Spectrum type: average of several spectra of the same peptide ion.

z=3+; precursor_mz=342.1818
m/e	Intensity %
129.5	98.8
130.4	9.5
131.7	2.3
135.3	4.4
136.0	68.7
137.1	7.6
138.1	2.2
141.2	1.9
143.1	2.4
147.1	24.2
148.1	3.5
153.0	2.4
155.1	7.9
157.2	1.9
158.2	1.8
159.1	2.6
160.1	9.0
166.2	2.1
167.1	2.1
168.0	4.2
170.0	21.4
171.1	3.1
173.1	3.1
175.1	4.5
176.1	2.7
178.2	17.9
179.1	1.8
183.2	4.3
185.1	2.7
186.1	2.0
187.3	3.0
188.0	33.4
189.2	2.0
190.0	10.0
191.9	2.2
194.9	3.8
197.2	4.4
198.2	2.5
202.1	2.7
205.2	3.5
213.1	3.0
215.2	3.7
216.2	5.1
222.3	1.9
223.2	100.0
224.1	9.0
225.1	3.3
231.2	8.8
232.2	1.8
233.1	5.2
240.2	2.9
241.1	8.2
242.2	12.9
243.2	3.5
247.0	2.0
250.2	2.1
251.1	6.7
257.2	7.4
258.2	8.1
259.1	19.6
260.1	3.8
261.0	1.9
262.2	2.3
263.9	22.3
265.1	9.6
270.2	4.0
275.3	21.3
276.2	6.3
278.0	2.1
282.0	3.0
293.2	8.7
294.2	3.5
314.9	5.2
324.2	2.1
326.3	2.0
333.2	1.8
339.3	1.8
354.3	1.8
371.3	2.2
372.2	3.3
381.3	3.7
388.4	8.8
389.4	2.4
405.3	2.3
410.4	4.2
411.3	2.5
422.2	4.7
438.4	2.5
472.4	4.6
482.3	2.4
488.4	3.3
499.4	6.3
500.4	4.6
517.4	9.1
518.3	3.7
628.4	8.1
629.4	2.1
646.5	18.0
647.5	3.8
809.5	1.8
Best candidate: GASYEEIKK
Match confidence: confident, 99%
Calculated monoisotopic mass: 1023.5237 Da
Share of listed intensity explained: 31%
Bonds covered: 6 of 8
Protein match: Glyceraldehyde-3-phosphate dehydrogenase 2, cytosolic (GAPC2, Q09054)
Residues: 254-262
Order not fixed by the main ion series: G1-S3
Fragment ions: [(147.1, "y1"), (275.3, "y2"), (388.4, "y3"), (517.4, "y4"), (259.1, "y4^2"), (646.5, "y5"), (809.5, "y6"), (405.3, "y6^2"), (216.2, "b3"), (190.0, "b4^2"), (258.2, "y2-NH3"), (628.4, "y5-H2O"), (188.0, "a3"), (136.0, "imm(Y)"), (389.4, "y3 13C"), (518.3, "y4 13C"), (647.5, "y5 13C")]

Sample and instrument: The sample is from Zea mays. Fragmentation mode: HCD. Expect fragment mass errors of up to 0.5 m/z.